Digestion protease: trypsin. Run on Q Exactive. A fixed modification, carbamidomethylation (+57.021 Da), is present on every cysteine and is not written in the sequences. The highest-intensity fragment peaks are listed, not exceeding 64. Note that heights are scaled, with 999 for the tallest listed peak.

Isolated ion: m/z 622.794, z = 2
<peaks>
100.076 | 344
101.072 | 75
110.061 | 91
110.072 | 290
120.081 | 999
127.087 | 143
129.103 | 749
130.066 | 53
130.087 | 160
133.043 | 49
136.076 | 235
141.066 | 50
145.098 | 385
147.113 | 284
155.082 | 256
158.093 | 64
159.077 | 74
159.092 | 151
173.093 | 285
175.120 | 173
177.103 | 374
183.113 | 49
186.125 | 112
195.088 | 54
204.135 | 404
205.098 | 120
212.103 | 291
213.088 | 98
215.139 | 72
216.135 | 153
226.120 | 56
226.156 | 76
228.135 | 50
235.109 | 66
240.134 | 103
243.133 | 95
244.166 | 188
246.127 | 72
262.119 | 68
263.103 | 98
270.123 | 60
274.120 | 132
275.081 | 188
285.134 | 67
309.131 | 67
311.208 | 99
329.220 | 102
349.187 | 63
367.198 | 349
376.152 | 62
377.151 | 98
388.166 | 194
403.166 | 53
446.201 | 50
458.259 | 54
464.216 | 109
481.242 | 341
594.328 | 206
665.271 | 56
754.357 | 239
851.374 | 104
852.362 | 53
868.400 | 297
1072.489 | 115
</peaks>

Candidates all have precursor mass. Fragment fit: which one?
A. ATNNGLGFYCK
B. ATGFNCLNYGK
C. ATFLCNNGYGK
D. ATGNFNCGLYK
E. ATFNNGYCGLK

ATGFNCLNYGK (B).

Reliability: fairly confident
Assigned peaks:
147.113	y1
204.135	y2
367.198	y3
481.242	y4
594.328	y5
754.357	y6
868.400	y7
1072.489	y9
173.093	b2
129.103	y1-H2O
130.087	y1-NH3
186.125	y2-H2O
349.187	y3-H2O
464.216	y4-NH3
851.374	y7-NH3
155.082	b2-H2O
212.103	b3-H2O
145.098	a2
141.066	internal-TG-H2O
159.077	internal-TG
177.103	internal-GF-CO
205.098	internal-GF
228.135	internal-LN
246.127	internal-CL-CO
262.119	internal-FN
274.120	internal-CL
275.081	internal-NC
388.166	internal-NCL
120.081	F immonium
133.043	C(cam) immonium
136.076	Y immonium